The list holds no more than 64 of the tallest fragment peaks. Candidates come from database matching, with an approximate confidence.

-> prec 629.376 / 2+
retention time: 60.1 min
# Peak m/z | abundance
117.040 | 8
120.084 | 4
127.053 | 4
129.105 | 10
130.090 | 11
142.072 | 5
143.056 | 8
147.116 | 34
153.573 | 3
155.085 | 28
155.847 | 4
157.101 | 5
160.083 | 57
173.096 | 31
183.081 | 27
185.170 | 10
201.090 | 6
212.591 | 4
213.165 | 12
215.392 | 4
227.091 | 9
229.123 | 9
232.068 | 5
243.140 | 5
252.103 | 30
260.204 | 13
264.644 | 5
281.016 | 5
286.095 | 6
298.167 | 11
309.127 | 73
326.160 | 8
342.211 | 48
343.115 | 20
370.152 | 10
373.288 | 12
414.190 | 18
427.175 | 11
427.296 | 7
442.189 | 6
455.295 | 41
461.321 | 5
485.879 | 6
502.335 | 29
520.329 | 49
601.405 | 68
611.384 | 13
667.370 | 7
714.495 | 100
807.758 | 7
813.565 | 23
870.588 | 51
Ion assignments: 373.29 y3; 870.59 y7; 370.15 b3-H2O
Suggested sequence: (carb)-ALC(cam)RLVELLK - tentative / DNKQRLEILK at M+1 - doubtful
Measured neutral mass: 1256.737 Da

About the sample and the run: Sample from Homo sapiens. Proteolysis: trypsin. Fragmented using HCD.